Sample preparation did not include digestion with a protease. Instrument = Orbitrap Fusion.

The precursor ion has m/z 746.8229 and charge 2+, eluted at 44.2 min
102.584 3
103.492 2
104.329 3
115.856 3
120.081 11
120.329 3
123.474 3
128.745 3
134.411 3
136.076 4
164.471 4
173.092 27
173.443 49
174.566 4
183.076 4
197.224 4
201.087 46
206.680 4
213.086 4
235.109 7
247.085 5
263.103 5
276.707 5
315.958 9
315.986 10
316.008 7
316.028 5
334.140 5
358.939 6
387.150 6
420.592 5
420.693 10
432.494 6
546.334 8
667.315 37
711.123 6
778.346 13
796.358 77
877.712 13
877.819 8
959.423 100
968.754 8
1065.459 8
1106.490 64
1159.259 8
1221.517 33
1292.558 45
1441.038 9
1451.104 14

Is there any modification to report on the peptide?
Negative.

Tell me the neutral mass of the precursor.
The m/z less the proton mass (1.00728), all multiplied by 2, is 1491.631 Da.

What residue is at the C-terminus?
That is tyrosine (Y).

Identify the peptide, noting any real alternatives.
* AEADFYEQNSRY (confidence 99%)

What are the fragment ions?
959.423 y7 | 796.358 y6 | 1106.490 y8 | 201.087 b2 | 1292.558 y10 | 667.315 y5 | 1221.517 y9 | 173.092 a2 | 778.346 y6-H2O | 120.081 F immonium | 235.109 internal DF-CO | 387.150 b4 | 263.103 internal DF | 334.140 internal ADF | 183.076 b2-H2O | 136.076 Y immonium

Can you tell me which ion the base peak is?
m/z 959.423 is assigned as y7, that is, the last 7 residues (YEQNSRY), charge 1+.

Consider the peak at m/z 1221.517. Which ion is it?
Peak at m/z 1221.517, assigned y9: the last 9 residues (DFYEQNSRY), charge 1+.

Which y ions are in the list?
y5, y6, y7, y8, y9 and y10.